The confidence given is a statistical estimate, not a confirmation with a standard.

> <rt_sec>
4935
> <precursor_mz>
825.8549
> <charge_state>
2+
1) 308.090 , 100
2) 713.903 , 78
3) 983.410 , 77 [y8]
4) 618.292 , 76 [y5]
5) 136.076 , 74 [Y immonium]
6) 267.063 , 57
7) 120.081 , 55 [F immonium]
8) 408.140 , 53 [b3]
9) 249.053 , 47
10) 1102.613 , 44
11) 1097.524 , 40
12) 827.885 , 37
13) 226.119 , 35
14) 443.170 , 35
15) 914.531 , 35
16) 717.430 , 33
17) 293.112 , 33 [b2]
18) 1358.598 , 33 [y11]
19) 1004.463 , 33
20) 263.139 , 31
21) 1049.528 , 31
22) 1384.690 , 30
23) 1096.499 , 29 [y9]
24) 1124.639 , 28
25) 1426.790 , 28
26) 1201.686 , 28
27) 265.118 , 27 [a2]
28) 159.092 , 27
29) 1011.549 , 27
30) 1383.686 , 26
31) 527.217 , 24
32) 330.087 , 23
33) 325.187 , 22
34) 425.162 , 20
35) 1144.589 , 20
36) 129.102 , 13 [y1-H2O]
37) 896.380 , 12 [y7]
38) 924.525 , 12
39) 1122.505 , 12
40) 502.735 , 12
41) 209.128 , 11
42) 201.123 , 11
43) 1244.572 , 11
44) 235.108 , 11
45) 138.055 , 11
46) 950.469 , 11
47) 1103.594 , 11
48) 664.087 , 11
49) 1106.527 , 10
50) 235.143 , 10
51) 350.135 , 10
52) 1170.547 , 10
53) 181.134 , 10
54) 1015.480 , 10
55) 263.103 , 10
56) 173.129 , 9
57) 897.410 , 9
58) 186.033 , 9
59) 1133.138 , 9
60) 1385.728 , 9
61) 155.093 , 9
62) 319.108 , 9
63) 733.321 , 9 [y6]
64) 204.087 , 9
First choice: YEDFLSYDPNEMK, 99%
PTMs: none
Mass error: +2.0 ppm
Cleavages seen: 7 of 12
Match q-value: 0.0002
Observed mass: 1649.695 Da

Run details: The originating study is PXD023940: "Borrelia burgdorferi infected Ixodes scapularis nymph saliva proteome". The study identifies saliva proteins secreted by Ixodes scapularis nymph ticks, uninfected or infected with Borrelia burgdorferi, to find candidates linked to Lyme disease transmission. Saliva was collected non-invasively from unfed nymphs, from nymphs fed on rabbits every 12 h through 72 h, and from replete-fed nymphs. Each time point was analysed by LC-MS/MS in triplicate. Saliva collected into 2% pilocarpine-PBS; about 2 µg protein digested in-solution with trypsin in 2 M urea, reduced with TCEP, alkylated with iodoacetamide; nanoflow LC-MS/MS on a Q Exactive; spectral counting (NSAF). Sample details: organism: Ixodes scapularis; material: saliva. Protease used: trypsin. MS instrument: Q Exactive.